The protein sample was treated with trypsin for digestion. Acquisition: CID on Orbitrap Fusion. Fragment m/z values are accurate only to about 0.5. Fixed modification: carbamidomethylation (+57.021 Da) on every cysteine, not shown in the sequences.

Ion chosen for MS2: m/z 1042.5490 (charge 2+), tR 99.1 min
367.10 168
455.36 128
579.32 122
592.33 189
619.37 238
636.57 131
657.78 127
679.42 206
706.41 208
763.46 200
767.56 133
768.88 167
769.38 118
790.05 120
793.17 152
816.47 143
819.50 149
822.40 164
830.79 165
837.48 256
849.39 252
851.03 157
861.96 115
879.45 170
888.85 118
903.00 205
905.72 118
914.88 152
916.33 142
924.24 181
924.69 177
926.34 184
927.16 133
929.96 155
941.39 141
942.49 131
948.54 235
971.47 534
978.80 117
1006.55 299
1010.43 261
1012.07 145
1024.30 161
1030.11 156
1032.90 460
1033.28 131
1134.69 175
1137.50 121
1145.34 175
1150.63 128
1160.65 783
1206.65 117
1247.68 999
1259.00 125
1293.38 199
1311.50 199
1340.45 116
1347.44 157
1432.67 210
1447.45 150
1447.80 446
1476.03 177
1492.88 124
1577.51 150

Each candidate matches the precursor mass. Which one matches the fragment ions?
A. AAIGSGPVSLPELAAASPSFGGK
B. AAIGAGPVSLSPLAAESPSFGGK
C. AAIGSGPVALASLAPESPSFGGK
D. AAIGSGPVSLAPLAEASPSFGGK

The answer is AAIGAGPVSLSPLAAESPSFGGK, option B. In terms of matched b and y ions, the counts are 7 for A, 15 for B, 9 for C and 10 for D.

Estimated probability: 0.99
Ion assignments:
* 592.33 = y6
* 619.37 = b8-H2O
* 679.42 = y7
* 706.41 = b9-H2O
* 819.50 = b10-H2O
* 837.48 = b10
* 851.03 = y18^2
* 879.45 = y9
* 924.69 = b11
* 971.47 = y21^2
* 1134.69 = b13
* 1160.65 = y12
* 1247.68 = y13
* 1447.80 = y15
* 1492.88 = b17